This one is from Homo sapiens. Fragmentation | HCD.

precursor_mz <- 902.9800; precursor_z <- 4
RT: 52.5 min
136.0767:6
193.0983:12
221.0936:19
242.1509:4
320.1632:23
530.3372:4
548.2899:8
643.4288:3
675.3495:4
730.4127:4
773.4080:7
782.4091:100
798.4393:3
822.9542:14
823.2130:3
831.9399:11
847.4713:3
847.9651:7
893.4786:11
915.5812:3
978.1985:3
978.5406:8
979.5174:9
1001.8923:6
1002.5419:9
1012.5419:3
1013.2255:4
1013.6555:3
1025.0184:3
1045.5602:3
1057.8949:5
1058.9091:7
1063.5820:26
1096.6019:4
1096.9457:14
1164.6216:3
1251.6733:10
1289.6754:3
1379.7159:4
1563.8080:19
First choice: NPTVEVDLYTAKGLFRAAVPSGASTGIYEALELR
Match confidence: 90%
Modifications: none
Molecular formula: C162H258N42O51
Calculated monoisotopic mass: 3607.8886 Da
Source protein: Gamma-enolase (ENO2, P09104)
Precursor neutral mass: 3607.891 Da
Fragment ions:
136.0767 imm Y
242.1509 internal AAV
530.3372 y4
730.4127 y6
773.4080 y15-H2O++
782.4091 y15++
831.9399 y16++
893.4786 y7
1045.5602 y9-H2O
1063.5820 y9
1164.6216 y10
1251.6733 y11
1379.7159 y13
1563.8080 y15